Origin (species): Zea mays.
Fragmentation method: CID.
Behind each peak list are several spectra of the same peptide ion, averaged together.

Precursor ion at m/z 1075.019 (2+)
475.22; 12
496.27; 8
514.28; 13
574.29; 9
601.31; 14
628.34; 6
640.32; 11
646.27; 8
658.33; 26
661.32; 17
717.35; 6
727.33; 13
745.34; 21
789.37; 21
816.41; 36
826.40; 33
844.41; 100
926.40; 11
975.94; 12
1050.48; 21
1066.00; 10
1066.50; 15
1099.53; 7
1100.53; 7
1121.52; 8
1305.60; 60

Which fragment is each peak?
475.22 [y4], 496.27 [b5-18], 514.28 [b5], 574.29 [y5], 601.31 [b6], 640.32 [b7-18], 658.33 [b7], 661.32 [y6], 789.37 [y8], 816.41 [a8], 826.40 [b8-18], 844.41 [b8], 926.40 [y19(2+)], 975.94 [y20(2+)], 1050.48 [y11], 1066.00 [prec-18(2+)], 1066.50 [prec-17(2+)], 1099.53 [b11], 1100.53 [b11 isotope], 1121.52 [y12], 1305.60 [y14]

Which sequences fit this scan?
VVVSESGWPSAGGFGASVDNAR (99%)

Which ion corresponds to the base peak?
mz=844.41; ion=b8; description=the first 8 residues (VVVSESGW), charge 1+

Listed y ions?
y4, y5, y6, y8, y11, y12, y14, y19 and y20.